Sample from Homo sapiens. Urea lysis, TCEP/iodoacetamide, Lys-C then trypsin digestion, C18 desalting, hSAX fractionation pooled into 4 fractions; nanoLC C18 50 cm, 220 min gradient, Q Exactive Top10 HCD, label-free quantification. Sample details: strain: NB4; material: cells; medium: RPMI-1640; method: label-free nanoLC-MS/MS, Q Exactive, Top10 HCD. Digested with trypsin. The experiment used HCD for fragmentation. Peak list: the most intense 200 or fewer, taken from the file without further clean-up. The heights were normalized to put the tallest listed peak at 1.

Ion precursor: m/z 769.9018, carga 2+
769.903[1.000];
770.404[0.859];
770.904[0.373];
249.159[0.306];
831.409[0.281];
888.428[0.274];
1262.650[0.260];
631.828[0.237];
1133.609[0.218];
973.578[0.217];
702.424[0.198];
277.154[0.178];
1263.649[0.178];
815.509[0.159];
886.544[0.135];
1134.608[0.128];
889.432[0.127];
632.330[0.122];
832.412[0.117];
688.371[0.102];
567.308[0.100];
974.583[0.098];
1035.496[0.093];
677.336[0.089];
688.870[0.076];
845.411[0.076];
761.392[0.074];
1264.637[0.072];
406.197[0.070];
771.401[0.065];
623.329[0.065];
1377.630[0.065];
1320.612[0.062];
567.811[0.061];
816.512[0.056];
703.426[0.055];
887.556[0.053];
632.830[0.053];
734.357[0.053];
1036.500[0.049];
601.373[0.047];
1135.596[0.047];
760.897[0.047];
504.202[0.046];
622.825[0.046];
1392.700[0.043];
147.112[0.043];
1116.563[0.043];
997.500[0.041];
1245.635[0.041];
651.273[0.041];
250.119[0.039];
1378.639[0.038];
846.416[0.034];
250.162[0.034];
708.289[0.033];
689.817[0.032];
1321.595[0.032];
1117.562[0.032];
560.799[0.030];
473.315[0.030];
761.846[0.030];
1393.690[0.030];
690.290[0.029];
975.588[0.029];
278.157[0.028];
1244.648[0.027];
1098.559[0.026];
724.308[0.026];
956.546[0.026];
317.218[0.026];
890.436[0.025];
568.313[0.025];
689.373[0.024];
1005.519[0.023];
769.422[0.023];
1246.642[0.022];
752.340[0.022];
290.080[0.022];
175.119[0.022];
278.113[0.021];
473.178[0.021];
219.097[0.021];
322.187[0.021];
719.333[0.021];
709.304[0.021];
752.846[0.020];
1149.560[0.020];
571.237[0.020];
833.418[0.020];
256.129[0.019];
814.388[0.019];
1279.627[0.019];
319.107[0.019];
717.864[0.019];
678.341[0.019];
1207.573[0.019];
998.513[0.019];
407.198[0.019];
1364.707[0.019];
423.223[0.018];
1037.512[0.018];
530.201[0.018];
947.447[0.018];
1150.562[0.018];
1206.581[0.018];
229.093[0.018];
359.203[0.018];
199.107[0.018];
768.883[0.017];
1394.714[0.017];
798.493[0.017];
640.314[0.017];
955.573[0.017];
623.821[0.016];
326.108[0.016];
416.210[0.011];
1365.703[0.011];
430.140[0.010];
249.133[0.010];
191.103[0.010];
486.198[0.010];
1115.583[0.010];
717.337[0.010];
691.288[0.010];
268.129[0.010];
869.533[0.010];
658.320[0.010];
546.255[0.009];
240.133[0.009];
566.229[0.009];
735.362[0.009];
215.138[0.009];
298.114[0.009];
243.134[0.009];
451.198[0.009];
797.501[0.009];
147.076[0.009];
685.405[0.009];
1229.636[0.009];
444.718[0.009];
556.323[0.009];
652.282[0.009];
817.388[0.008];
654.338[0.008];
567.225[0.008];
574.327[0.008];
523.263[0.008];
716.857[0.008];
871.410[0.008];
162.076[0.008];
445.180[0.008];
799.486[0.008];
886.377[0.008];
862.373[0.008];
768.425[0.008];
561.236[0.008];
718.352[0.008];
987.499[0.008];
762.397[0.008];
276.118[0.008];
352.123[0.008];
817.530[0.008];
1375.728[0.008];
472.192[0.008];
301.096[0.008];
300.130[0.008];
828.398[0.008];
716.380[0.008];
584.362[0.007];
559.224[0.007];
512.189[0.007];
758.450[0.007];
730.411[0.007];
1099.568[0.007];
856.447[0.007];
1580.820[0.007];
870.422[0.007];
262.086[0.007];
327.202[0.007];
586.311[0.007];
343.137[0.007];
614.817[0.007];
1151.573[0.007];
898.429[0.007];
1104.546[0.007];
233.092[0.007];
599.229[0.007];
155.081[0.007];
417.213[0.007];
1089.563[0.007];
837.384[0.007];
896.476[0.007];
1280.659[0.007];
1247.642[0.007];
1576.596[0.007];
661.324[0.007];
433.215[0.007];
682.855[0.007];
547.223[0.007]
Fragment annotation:
| m/z | ion |
|---|---|
| 147.11 | y1 +K |
| 317.22 | y3 +GL |
| 473.32 | y4 +R |
| 601.37 | y5 +Q |
| 702.42 | y6 +T |
| 815.51 | y7 +L |
| 886.54 | y8 +A |
| 973.58 | y9 +S |
| 1133.61 | y10 +C(+57.02) |
| 567.31 | y10²⁺ |
| 1262.65 | y11 +E |
| 631.83 | y11²⁺ |
| 1375.73 | y12 +L |
| 688.37 | y12²⁺ |
| 277.15 | b2 +YL |
| 406.20 | b3 +E |
| 566.23 | b4 +C(+57.02) |
| 837.38 | b7 +SAL |
| 640.31 | b11²⁺ |
| 1392.70 | b12 +L |
| 685.41 | y6-NH3 |
| 797.50 | y7-H2O |
| 955.57 | y9-H2O |
| 956.55 | y9-NH3 |
| 1244.65 | y11-H2O |
| 1245.64 | y11-NH3 |
| 622.83 | y11-H2O²⁺ |
| 249.16 | a2 |
| 760.90 | precursor-H2O²⁺ |
| 761.39 | precursor-NH3²⁺ |
| 769.90 | precursor²⁺ |
| 215.14 | int(LT) |
| 243.13 | int(LE) |
| 262.09 | int(EC(+57.02)-CO) |
| 290.08 | int(EC(+57.02)) |
| 301.10 | int(C(+57.02)SA-H2O) |
| 319.11 | int(C(+57.02)SA) |
| 250.16 | a2 M+1 |
| 278.16 | b2 M+1 |
| 407.20 | b3 M+1 |
| 567.81 | y10²⁺ M+1 |
| 568.31 | y10²⁺ M+2 |
| 623.33 | y11-H2O²⁺ M+1 |
| 632.33 | y11²⁺ M+1 |
| 632.83 | y11²⁺ M+2 |
| 688.87 | y12²⁺ M+1 |
| 689.37 | y12²⁺ M+2 |
| 703.43 | y6 M+1 |
| 770.40 | precursor²⁺ M+1 |
| 770.90 | precursor²⁺ M+2 |
| 771.40 | precursor²⁺ M+3 |
| 816.51 | y7 M+1 |
| 974.58 | y9 M+1 |
| 975.59 | y9 M+2 |
| 1134.61 | y10 M+1 |
| 1246.64 | y11-NH3 M+1 |
| 1247.64 | y11-NH3 M+2 |
| 1263.65 | y11 M+1 |
Shortlist:
1. YLEC(+57.02)SALTQRGLK [99%]
Mods: carbamidomethylation on C4 | Elemental formula: C66H111N19O21S | Calculated monoisotopic mass: 1537.7923 Da | Precursor error: -2.1 ppm | Backbone bonds with an ion: 12 of 12 | Precursor neutral mass: 1537.789 Da | Order not shown by the fragments: none